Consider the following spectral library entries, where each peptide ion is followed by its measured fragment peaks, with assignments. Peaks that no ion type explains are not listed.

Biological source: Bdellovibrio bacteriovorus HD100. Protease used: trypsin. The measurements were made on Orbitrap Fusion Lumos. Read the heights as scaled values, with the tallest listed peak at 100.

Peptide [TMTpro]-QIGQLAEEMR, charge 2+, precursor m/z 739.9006
    289.13,21 (y2-NH3)
    305.21,28 (intact tag)
    306.16,99 (y2)
    330.13,9 (internal AEE)
    370.21,7 (internal GQLA)
    405.28,13 (a1)
    433.27,100 (b1)
    435.20,42 (y3)
    518.36,12 (a2)
    546.36,31 (b2)
    564.24,15 (y4)
    603.38,21 (b3)
    635.28,24 (y5)
    730.90,11 (precursor-H2O++)
    731.44,62 (b4)
    748.36,20 (y6)
    844.52,43 (b5)
    915.56,30 (b6)
    916.42,10 (y8-NH3)
    933.44,70 (y8)
    1044.60,29 (b7)
    1046.53,66 (y9)
    1173.64,49 (b8)
Conf.: high

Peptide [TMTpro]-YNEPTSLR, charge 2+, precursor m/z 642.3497
    271.18,5 (y2-NH3)
    288.20,6 (y2)
    305.21,20 (intact tag)
    358.21,6 (y3-NH3)
    375.23,6 (y3)
    440.28,11 (a1)
    468.28,24 (b1)
    556.31,21 (y5-NH3)
    573.33,100 (y5)
    582.32,14 (b2)
    702.38,9 (y6)
    711.36,65 (b3)
    816.42,13 (y7)
    891.45,4 (b5-H2O)
    909.46,10 (b5)
    978.49,8 (b6-H2O)
    996.49,8 (b6)
Conf.: high

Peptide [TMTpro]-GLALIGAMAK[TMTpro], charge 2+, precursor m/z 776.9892
    305.21,17 (intact tag)
    362.24,20 (b1)
    447.32,15 (a2)
    451.32,46 (y1)
    475.32,39 (b2)
    518.36,7 (a3)
    522.36,25 (y2)
    546.36,74 (b3)
    631.44,11 (a4)
    653.40,28 (y3)
    659.44,100 (b4)
    724.43,14 (y4)
    744.53,8 (a5)
    767.99,6 (precursor-H2O++)
    772.52,57 (b5)
    781.45,80 (y5)
    829.54,24 (b6)
    872.59,4 (a7)
    894.54,39 (y6)
    900.58,35 (b7)
    1003.63,3 (a8)
    1007.62,22 (y7)
    1031.62,25 (b8)
    1078.66,18 (y8)
    1102.66,18 (b9)
    1191.74,4 (y9)
Conf.: high

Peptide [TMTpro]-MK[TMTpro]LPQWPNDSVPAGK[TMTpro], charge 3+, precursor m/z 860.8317
    212.10,2 (internal PN)
    226.12,4 (internal PQ)
    305.21,7 (intact tag)
    327.13,6 (internal PND)
    338.72,7 (y4++)
    412.20,4 (internal PQW)
    414.16,5 (internal PNDS)
    434.78,4 (b2++)
    436.25,4 (b1)
    451.32,10 (y1)
    491.32,13 (b3++)
    508.34,20 (y2)
    579.38,8 (y3)
    603.88,36 (b5++)
    676.43,100 (y4)
    696.92,22 (b6++)
    775.50,6 (y5)
    868.56,12 (b2)
    903.50,6 (b10++)
    944.02,3 (b11-H2O++)
    944.53,4 (b11-H2O++ isotope)
    953.03,4 (b11++)
    953.64,5 (a3)
    977.55,2 (y7)
    981.64,18 (b3)
    1178.75,3 (a5)
    1188.65,12 (y9)
    1206.75,7 (b5)
    1364.84,3 (a6)
    1392.82,4 (b6)
Conf.: high

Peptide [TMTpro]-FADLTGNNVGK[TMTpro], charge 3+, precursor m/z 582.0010
    229.09,3 (internal NN)
    273.12,2 (internal TGN)
    286.11,2 (internal GNN)
    305.21,5 (intact tag)
    424.29,2 (a1)
    451.32,13 (y1)
    452.28,11 (b1)
    508.34,100 (y2)
    523.32,10 (b2)
    607.41,11 (y3)
    638.35,69 (b3)
    704.43,3 (y4-NH3)
    721.45,3 (y4)
    723.43,4 (a4)
    751.43,35 (b4)
    834.46,5 (b5-H2O)
    852.48,14 (b5)
    875.49,2 (y6-NH3)
    891.49,3 (b6-H2O)
    892.51,1 (y6)
    909.50,12 (b6)
    995.55,1 (a7)
    1023.54,7 (b7)
    1120.56,2 (b8-NH3)
    1137.58,3 (b8)
Conf.: high